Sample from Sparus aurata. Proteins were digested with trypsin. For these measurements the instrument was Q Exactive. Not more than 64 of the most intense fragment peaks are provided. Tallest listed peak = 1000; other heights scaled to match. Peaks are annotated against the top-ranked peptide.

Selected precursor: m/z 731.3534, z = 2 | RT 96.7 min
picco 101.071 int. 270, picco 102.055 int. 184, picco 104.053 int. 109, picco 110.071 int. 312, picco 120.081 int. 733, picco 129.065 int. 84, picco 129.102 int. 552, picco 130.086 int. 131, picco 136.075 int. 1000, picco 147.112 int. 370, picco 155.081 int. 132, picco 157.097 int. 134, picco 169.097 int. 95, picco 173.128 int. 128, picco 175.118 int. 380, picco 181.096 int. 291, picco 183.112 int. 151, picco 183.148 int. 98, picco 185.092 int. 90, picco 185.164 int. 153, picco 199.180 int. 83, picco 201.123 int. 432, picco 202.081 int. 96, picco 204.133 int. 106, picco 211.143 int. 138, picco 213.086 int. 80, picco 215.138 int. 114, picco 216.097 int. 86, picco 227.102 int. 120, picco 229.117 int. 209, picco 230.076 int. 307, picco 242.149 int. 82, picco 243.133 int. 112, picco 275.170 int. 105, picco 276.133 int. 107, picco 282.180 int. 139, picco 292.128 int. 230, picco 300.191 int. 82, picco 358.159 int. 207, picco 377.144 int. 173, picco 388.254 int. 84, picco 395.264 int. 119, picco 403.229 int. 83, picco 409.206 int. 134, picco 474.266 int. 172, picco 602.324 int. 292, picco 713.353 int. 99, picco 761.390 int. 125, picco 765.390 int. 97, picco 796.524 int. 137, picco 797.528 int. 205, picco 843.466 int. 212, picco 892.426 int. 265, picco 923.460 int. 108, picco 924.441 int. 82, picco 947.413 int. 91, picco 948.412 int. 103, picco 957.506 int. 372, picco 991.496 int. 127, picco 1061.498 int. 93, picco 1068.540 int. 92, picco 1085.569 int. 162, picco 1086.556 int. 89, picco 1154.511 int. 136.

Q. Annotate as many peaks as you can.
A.
m/z 120.081: F immonium
m/z 175.118: y1+
m/z 957.506: y8+
m/z 230.076: b2+
m/z 602.324: y5+
m/z 101.071: Q immonium
m/z 843.466: y7+
m/z 377.144: b3+
m/z 474.266: y4+
m/z 1085.569: y9+
m/z 713.353: y6-NH3+
m/z 202.081: a2+
m/z 1068.540: y9-NH3+
m/z 403.229: y3+

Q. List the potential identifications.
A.
1. NDFQNLQQALDR - strong

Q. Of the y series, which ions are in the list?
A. y1, y3, y4, y5, y7, y8 and y9.

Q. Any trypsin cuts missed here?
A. Zero.

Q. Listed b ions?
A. b2 and b3.

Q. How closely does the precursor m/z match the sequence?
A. A theoretical m/z of 731.3577 puts the error at -5.9 ppm.